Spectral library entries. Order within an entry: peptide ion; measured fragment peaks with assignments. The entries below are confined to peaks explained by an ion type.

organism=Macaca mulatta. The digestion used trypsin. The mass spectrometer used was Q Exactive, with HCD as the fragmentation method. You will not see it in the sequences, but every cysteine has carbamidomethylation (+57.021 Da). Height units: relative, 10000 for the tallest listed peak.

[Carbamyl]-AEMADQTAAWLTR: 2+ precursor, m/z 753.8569
101.072 -- 1490 imm Q;
102.055 -- 5049 imm E;
104.053 -- 2817 imm M;
115.050 -- 6860 b1;
175.119 -- 2661 y1;
244.092 -- 10000 b2;
318.110 -- 1405 MAD internal;
375.133 -- 5547 b3;
389.253 -- 1913 y3;
446.172 -- 1549 b4;
575.330 -- 1849 y4;
646.362 -- 2537 y5;
717.405 -- 5146 y6;
818.444 -- 2502 y7;
946.507 -- 2316 y8;
1061.528 -- 5239 y9;
1132.573 -- 2854 y10
Posterior probability: 0.85

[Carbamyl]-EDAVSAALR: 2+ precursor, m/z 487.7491
102.055 -- 2976 imm E;
112.087 -- 275 imm R-NH3;
145.061 -- 2100 a1;
157.109 -- 171 y1-H2O;
157.133 -- 1056 AL-CO internal;
158.092 -- 209 y1-NH3;
159.077 -- 231 SA internal;
173.056 -- 5039 b1;
175.119 -- 2634 y1;
185.129 -- 248 AL internal;
187.071 -- 140 DA internal;
230.115 -- 171 SAA internal;
258.145 -- 257 AVS internal;
271.179 -- 194 y2-NH3;
288.082 -- 6753 b2;
288.204 -- 194 y2;
331.126 -- 938 a3;
342.215 -- 189 y3-NH3;
359.119 -- 4001 b3;
359.239 -- 488 y3;
430.278 -- 1155 y4;
517.309 -- 10000 y5;
598.364 -- 1511 y6-H2O;
616.378 -- 4492 y6;
687.417 -- 1655 y7;
802.438 -- 3159 y8
Posterior probability: 0.90